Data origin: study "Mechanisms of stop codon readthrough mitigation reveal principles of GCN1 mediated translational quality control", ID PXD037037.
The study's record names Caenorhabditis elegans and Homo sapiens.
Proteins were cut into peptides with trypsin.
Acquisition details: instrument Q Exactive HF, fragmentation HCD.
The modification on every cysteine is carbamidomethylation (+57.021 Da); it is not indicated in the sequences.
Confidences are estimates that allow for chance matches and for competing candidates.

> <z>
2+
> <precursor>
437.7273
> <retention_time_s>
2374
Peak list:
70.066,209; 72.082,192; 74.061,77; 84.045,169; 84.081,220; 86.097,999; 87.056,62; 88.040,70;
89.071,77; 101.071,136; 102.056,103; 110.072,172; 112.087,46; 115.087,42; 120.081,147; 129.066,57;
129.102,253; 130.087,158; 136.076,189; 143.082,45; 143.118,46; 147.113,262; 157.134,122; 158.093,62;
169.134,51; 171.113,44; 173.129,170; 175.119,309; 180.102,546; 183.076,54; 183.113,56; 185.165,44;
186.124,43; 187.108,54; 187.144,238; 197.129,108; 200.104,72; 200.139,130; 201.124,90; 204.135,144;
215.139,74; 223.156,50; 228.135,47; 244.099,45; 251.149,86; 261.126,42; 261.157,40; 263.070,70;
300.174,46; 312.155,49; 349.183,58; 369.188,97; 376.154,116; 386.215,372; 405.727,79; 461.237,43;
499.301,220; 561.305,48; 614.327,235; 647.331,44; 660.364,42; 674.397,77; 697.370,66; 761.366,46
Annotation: [(70.066, "immonium P"), (86.097, "immonium L/I"), (87.056, "immonium N"), (88.040, "immonium D"), (112.087, "immonium R-NH3"), (158.093, "y1-NH3"), (175.119, "y1"), (197.129, "b2-CH4SO"), (261.126, "b2"), (312.155, "b3-CH4SO"), (369.188, "y3-NH3"), (376.154, "b3"), (386.215, "y3"), (405.727, "parent-CH4SO(2+)"), (499.301, "y4"), (614.327, "y5"), (761.366, "y6")]
Sequence: LM(ox)DIPNR
Match probability: 99%
Alternative assignments: none close
Modifications: oxidation on M2
Molecular formula: C36H63N11O12S
Protein: Importin N-terminal domain-containing protein (xpo-1, Q23089)
Position in protein: 667-673
Neutral mass: 873.440 Da
Stretches of unproven order: P5-N6